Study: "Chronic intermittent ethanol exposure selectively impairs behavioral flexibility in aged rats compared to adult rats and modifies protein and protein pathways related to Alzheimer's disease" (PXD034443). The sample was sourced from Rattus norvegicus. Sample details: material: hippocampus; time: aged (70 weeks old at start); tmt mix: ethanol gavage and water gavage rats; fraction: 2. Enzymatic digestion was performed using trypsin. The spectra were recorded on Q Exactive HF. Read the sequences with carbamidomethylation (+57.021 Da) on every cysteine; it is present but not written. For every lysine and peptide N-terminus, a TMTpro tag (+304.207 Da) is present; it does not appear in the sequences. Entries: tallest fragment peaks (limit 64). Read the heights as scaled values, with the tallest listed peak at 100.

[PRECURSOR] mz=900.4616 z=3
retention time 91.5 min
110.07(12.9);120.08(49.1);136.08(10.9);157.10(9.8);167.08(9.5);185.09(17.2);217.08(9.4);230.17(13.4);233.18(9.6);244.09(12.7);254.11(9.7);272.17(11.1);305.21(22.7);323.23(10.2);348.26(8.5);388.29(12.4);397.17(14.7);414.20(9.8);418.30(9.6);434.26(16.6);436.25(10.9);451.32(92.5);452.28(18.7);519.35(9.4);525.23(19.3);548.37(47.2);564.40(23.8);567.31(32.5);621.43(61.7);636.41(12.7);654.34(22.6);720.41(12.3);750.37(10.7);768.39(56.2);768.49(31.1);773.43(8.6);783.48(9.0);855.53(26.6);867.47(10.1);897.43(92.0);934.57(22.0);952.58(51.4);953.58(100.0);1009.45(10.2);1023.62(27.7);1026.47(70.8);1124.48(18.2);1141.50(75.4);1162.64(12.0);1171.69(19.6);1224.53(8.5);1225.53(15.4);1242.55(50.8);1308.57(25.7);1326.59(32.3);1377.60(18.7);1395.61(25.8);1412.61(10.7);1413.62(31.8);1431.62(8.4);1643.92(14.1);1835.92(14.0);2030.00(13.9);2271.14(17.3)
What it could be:
* FDSNEEDTTSVFAPSFGLK (99%)
Modified residues: only the fixed ones; Calculated mass: 2698.3623 Da; Share of listed intensity explained: 60%; Cleavages seen: 15 of 18; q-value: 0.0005
Annotated peaks: {"imm(F)": 120.08, "internal-PS-CO": 157.10, "internal-PS-H2O": 167.08, "internal-PS": 185.09, "internal-DT": 217.08, "internal-NE": 244.09, "whole tag": 305.21, "y1": 451.32, "b1": 452.28, "y2": 564.40, "b2": 567.31, "y3": 621.43, "b3": 654.34, "b4-H2O": 750.37, "b4": 768.39, "y4": 768.49, "y5": 855.53, "b5": 897.43, "y6-H2O": 934.57, "y6": 952.58, "b6-NH3": 1009.45, "y7": 1023.62, "b6": 1026.47, "b7-NH3": 1124.48, "b7": 1141.50, "b8-H2O": 1224.53, "b8": 1242.55, "b10-H2O": 1412.61}